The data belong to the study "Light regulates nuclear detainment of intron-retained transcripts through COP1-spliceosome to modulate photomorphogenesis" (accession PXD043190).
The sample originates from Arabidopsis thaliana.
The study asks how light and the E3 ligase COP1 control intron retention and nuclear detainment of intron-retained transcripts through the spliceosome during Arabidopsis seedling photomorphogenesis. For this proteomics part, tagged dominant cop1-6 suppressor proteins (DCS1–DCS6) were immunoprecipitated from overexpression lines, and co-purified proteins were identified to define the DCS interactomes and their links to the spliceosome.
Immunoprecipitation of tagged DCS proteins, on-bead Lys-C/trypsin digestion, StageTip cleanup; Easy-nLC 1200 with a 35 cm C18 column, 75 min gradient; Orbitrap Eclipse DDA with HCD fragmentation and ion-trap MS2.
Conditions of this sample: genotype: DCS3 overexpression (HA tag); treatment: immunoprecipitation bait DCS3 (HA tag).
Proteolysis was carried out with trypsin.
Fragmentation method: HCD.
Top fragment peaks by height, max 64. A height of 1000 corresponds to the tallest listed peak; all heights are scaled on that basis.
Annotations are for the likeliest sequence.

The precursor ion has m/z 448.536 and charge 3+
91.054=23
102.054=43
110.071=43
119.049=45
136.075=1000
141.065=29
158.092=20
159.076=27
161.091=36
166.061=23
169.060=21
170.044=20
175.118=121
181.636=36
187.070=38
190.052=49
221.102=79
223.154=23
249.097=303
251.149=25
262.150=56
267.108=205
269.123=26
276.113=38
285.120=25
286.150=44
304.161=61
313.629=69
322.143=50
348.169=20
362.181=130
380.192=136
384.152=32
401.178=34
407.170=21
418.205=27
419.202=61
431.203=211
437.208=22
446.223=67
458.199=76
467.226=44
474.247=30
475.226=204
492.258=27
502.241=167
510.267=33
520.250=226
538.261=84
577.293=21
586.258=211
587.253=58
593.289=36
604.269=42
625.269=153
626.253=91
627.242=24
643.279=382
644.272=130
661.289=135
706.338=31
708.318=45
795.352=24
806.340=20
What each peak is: none made
Best match: no reliable match
Measured neutral mass: 1342.586 Da